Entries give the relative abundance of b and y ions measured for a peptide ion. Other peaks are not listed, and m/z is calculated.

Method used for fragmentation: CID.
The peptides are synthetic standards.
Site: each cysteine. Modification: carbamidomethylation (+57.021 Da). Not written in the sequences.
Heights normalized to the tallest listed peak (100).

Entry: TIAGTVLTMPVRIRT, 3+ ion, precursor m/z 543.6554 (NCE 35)
[707.914, 100] <y13++>
[672.395, 16] <y12++>
[215.139, 12] <b2>
[755.450, 11] <b14++>
[593.360, 6] <y10++>
[677.400, 6] <b13++>
[487.284, 4] <y8++>
[436.760, 3] <y7++>
[643.884, 2] <y11++>
[644.420, 2] <y5>
[286.176, 2] <b3>
[444.245, 2] <b5>
[371.240, 1] <y6++>
[757.445, 1] <b8>
[656.398, 1] <b7>
[741.473, 1] <y6>
[276.167, 1] <y2>
[343.198, 1] <b4>
[389.251, 1] <y3>
[973.561, 1] <y8>
[273.180, 1] <y4++>
[888.486, 1] <b9>
[1084.607, 1] <b11>
[872.513, 1] <y7>
[195.129, 1] <y3++>
[985.539, 1] <b10>
[543.826, 1] <y9++>

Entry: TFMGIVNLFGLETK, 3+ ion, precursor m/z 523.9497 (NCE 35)
[661.363, 100] <y12++>
[694.377, 87] <y6>
[547.309, 71] <y5>
[249.123, 67] <b2>
[763.381, 63] <b7>
[876.465, 42] <b8>
[510.790, 35] <y9++>
[550.269, 31] <b5>
[461.256, 29] <y8++>
[490.287, 28] <y4>
[347.692, 21] <y6++>
[649.338, 19] <b6>
[380.164, 14] <b3>
[404.234, 13] <y7++>
[437.185, 12] <b4>
[595.843, 9] <y11++>
[248.160, 8] <y2>
[377.203, 8] <y3>
[807.461, 8] <y7>
[921.504, 8] <y8>
[189.105, 7] <y3++>
[734.897, 4] <y13++>
[1080.555, 4] <b10>
[567.332, 3] <y10++>
[274.158, 3] <y5++>
[1020.572, 1] <y9>

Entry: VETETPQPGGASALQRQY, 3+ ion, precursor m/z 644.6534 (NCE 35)
[875.940, 100] <b17++>
[574.296, 72] <y11++>
[785.368, 42] <b7>
[594.299, 39] <y4>
[686.852, 38] <y13++>
[852.421, 36] <y16++>
[560.256, 33] <b5>
[811.910, 28] <b16++>
[466.241, 26] <y3>
[707.383, 25] <y5>
[737.376, 16] <y14++>
[865.453, 12] <y7>
[497.259, 11] <y9++>
[468.749, 11] <y8++>
[1067.500, 9] <b11>
[638.326, 9] <y12++>
[459.209, 8] <b4>
[433.230, 8] <y7++>
[229.118, 8] <b2>
[778.421, 8] <y6>
[310.140, 7] <y2>
[916.942, 7] <y17++>
[354.195, 5] <y5++>
[939.442, 5] <b9>
[801.897, 5] <y15++>
[657.309, 4] <b6>
[993.511, 4] <y9>
[330.166, 4] <b3>
[996.463, 4] <b10>
[1225.570, 3] <b13>
[936.490, 3] <y8>
[1050.533, 2] <y10>
[882.420, 2] <b8>
[1147.585, 2] <y11>
[1154.532, 1] <b12>
[182.081, 1] <y1>
[1338.654, 1] <b14>
[1372.697, 1] <y13>
[1622.813, 1] <b16>

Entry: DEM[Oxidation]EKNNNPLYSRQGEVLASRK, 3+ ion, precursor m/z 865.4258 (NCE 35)
[973.514, 100] <y17++>
[802.449, 56] <y14++>
[802.478, 56] <y7>
[1037.561, 46] <y18++>
[916.492, 41] <y16++>
[763.293, 25] <b6>
[615.849, 24] <y11++>
[1103.016, 23] <b19++>
[1224.582, 21] <b21++>
[697.381, 18] <y12++>
[1102.083, 16] <y19++>
[961.421, 12] <b16++>
[673.436, 12] <y6>
[649.250, 8] <b5>
[987.558, 7] <y9>
[1143.659, 7] <y10>
[804.360, 6] <b13++>
[1175.600, 6] <y20++>
[1146.532, 5] <b20++>
[682.793, 5] <b11++>
[991.379, 5] <b8>
[1201.515, 4] <b10>
[572.333, 4] <y10++>
[392.112, 4] <b3>
[877.336, 4] <b7>
[574.367, 3] <y5>
[1067.497, 3] <b18++>
[726.309, 3] <b12++>
[521.155, 3] <b4>
[1010.955, 2] <b17++>
[461.283, 2] <y4>
[496.193, 2] <b8++>
[1088.431, 2] <b9>
[390.246, 2] <y3>
[1364.579, 1] <b11>
[1240.122, 1] <y21++>
[439.171, 1] <b7++>
[245.077, 1] <b2>
[303.214, 1] <y2>
[601.261, 1] <b10++>
[1230.691, 1] <y11>
[337.221, 1] <y6++>
[430.253, 1] <y8++>
[325.129, 1] <b5++>
[859.471, 1] <y15++>
[859.500, 1] <y8>
[1451.611, 1] <b12>
[1603.891, 1] <y14>
[868.389, 1] <b14++>
[382.150, 1] <b6++>
[494.283, 1] <y9++>
[1506.839, 1] <y13>
[1735.770, 1] <b14>

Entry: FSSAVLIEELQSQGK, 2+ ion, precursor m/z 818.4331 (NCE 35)
[918.453, 100] <y8>
[1144.621, 75] <y10>
[1031.537, 73] <y9>
[419.225, 63] <y4>
[1217.641, 61] <b11>
[789.410, 44] <y7>
[547.283, 39] <y5>
[1089.583, 38] <b10>
[718.413, 31] <b7>
[660.367, 27] <y6>
[605.329, 23] <b6>
[976.499, 20] <b9>
[1432.732, 19] <b13>
[847.456, 14] <b8>
[492.245, 13] <b5>
[1243.689, 13] <y11>
[1304.673, 13] <b12>
[332.193, 8] <y3>
[1489.753, 7] <b14>
[701.383, 5] <y13++>
[393.177, 3] <b4>
[1314.726, 3] <y12>
[1401.758, 2] <y13>
[622.348, 1] <y11++>
[322.140, 1] <b3>
[516.272, 1] <y9++>
[395.209, 1] <y7++>
[235.108, 1] <b2>
[1488.790, 1] <y14>
[657.867, 1] <y12++>

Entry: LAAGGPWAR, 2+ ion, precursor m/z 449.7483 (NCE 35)
[714.368, 100] <y7>
[185.128, 35] <b2>
[643.331, 32] <y6>
[357.688, 22] <y7++>
[586.310, 17] <y5>
[529.288, 15] <y4>
[785.405, 9] <y8>
[256.166, 8] <b3>
[370.208, 7] <b5>
[313.187, 6] <b4>
[393.206, 4] <y8++>
[724.378, 3] <b8>
[293.658, 3] <y5++>
[432.235, 3] <y3>
[175.119, 2] <y1>
[246.156, 2] <y2>
[265.148, 1] <y4++>
[653.341, 1] <b7>
[467.261, 1] <b6>
[322.169, 1] <y6++>

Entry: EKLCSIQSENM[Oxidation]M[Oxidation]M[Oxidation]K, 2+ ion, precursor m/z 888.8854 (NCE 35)
[815.833, 100] <b13++>
[918.337, 66] <y7>
[1046.395, 42] <y8>
[859.434, 38] <b7>
[702.262, 38] <y5>
[760.317, 35] <y12++>
[1246.511, 33] <y10>
[1075.509, 23] <b9>
[1406.542, 20] <y11>
[1159.479, 18] <y9>
[731.376, 17] <b6>
[831.305, 17] <y6>
[1519.626, 12] <y12>
[371.229, 12] <b3>
[531.260, 10] <b4>
[588.219, 9] <y4>
[946.466, 8] <b8>
[441.184, 8] <y3>
[742.315, 8] <b12++>
[1189.552, 7] <b10>
[618.292, 6] <b5>
[1336.587, 5] <b11>
[294.148, 4] <y2>
[1630.658, 3] <b13>
[430.221, 2] <b7++>
[1483.623, 2] <b12>
[595.280, 1] <b10++>
[258.145, 1] <b2>
[580.243, 1] <y9++>
[523.701, 1] <y8++>
[538.258, 1] <b9++>
[623.759, 1] <y10++>

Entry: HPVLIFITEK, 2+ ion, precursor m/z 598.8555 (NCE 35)
[530.326, 100] <y9++>
[962.592, 37] <y8>
[1059.645, 36] <y9>
[863.524, 27] <y7>
[235.119, 22] <b2>
[750.440, 9] <y6>
[637.356, 8] <y5>
[377.203, 5] <y3>
[820.508, 4] <b7>
[1050.598, 4] <b9>
[560.355, 3] <b5>
[490.287, 3] <y4>
[707.424, 2] <b6>
[921.556, 2] <b8>
[276.155, 1] <y2>
[447.271, 1] <b4>
[334.187, 1] <b3>
[461.281, 1] <b8++>
[354.216, 1] <b6++>
[525.803, 1] <b9++>
[481.800, 1] <y8++>
[375.723, 1] <y6++>
[410.758, 1] <b7++>
[432.265, 1] <y7++>
[319.181, 1] <y5++>

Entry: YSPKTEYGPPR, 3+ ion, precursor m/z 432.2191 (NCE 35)
[522.777, 100] <y9++>
[251.103, 15] <b2>
[426.246, 8] <y4>
[566.293, 7] <y10++>
[369.224, 4] <y3>
[295.158, 2] <y5++>
[463.716, 2] <b8++>
[589.309, 1] <y5>
[706.341, 1] <b6>
[272.172, 1] <y2>
[353.674, 1] <b6++>
[213.627, 1] <y4++>
[185.116, 1] <y3++>
[474.251, 1] <y8++>
[175.119, 1] <y1>
[819.400, 1] <y7>
[410.203, 1] <y7++>
[869.404, 1] <b7>
[718.352, 1] <y6>
[359.680, 1] <y6++>
[512.243, 1] <b9++>
[926.425, 1] <b8>
[560.769, 1] <b10++>
[348.155, 1] <b3>
[476.250, 1] <b4>
[577.298, 1] <b5>
[947.495, 1] <y8>

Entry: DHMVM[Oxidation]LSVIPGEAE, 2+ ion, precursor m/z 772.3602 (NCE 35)
[1042.506, 100] <b9>
[502.214, 88] <y5>
[615.298, 15] <y6>
[929.422, 10] <b8>
[698.834, 10] <b13++>
[743.321, 6] <b6>
[714.367, 4] <y7>
[714.847, 4] <y13++>
[1325.623, 3] <b12>
[663.315, 2] <b12++>
[801.399, 2] <y8>
[914.483, 1] <y9>
[830.354, 1] <b7>
[630.237, 1] <b5>
[1061.518, 1] <y10>
[570.283, 1] <b10++>
[483.202, 1] <b4>
[1139.559, 1] <b10>
[405.162, 1] <y4>
[598.794, 1] <b11++>
[1196.580, 1] <b11>
[384.134, 1] <b3>
[1396.660, 1] <b13>
[1291.627, 1] <y12>
[253.093, 1] <b2>
[348.140, 1] <y3>
[1160.587, 1] <y11>
[219.098, 1] <y2>
[521.757, 1] <b9++>
[465.215, 1] <b8++>

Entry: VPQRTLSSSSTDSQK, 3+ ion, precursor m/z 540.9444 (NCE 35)
[761.379, 100] <y14++>
[712.852, 59] <y13++>
[752.342, 27] <y7>
[665.310, 26] <y6>
[926.406, 20] <y9>
[348.214, 19] <b6++>
[578.278, 17] <y5>
[839.374, 15] <y8>
[391.730, 14] <b7++>
[362.203, 13] <y3>
[695.420, 12] <b6>
[630.315, 11] <b12++>
[478.762, 11] <b9++>
[648.823, 9] <y12++>
[435.246, 8] <b8++>
[463.707, 8] <y9++>
[477.230, 7] <y4>
[782.452, 7] <b7>
[420.191, 5] <y8++>
[376.675, 5] <y7++>
[737.860, 4] <b14++>
[869.484, 4] <b8>
[197.128, 3] <b2>
[333.159, 3] <y6++>
[582.336, 2] <b5>
[325.187, 2] <b3>
[520.249, 2] <y10++>
[572.801, 2] <b11++>
[481.288, 2] <b4>
[673.831, 2] <b13++>
[291.672, 1] <b5++>
[956.516, 1] <b9>
[289.643, 1] <y5++>
[241.148, 1] <b4++>
[1039.490, 1] <y10>
[570.773, 1] <y11++>
[1043.548, 1] <b10>
[239.119, 1] <y4++>
[1144.596, 1] <b11>
[1140.538, 1] <y11>